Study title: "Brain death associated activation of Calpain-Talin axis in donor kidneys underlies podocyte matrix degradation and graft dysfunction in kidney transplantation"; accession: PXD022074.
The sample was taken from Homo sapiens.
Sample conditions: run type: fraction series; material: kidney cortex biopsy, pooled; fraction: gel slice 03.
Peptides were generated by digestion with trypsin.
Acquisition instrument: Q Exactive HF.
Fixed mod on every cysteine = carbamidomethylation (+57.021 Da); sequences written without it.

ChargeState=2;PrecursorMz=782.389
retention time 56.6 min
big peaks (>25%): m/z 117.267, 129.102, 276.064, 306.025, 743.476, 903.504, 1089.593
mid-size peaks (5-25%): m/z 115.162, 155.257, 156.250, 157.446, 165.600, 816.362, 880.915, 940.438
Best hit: DTEESVCGATLLLR
Assignment confidence: 60%
Next best: none found
Precursor neutral mass: 1562.763 Da
What each peak is: y(7) (743.476) | y(8) (903.504) | y(10) (1089.593)